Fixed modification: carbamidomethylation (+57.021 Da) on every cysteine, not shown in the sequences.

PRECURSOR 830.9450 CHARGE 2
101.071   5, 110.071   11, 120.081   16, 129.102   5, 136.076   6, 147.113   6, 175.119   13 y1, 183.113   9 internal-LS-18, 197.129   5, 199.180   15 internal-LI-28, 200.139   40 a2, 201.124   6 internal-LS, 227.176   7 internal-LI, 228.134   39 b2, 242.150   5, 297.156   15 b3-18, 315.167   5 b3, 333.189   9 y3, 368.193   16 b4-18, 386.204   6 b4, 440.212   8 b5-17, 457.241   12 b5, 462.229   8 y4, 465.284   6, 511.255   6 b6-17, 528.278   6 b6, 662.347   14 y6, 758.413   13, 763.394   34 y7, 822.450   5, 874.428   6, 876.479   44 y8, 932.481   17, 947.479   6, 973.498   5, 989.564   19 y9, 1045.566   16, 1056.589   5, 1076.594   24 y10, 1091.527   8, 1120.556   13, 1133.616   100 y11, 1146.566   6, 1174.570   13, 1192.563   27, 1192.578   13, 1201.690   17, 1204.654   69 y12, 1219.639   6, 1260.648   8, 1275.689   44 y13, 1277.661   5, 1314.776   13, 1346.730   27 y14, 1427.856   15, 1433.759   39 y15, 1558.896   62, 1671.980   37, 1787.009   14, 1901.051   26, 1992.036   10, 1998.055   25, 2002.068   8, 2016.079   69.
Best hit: NLSAAAGSLITSIESAR (very high)
Formula: C69H121N21O26
Calculated mass: 1659.8792 Da
Precursor error: -2.2 ppm
Intensity explained: 55%
Bonds covered: 13 of 16
Protein: Lysine-specific histone demethylase 1 homolog 1-like (LOC107792676, A0A1S4A1C2)

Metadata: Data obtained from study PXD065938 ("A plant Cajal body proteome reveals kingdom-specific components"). The sample derives from Nicotiana benthamiana. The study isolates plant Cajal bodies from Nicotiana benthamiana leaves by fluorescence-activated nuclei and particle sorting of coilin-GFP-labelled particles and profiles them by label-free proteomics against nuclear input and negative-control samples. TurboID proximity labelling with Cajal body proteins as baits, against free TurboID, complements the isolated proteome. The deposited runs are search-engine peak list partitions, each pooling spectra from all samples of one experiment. Sample details: material: leaf nuclear fractions and isolated Cajal bodies; extract: fluorescence-activated sorted nuclei and particles, crosslink reversed; method: label-free, Orbitrap Exploris 480, top20 HCD; pooled peak list. Protein cleavage by trypsin. Fragment m/z values are singly charged equivalents where a charge could be assigned, and as recorded otherwise.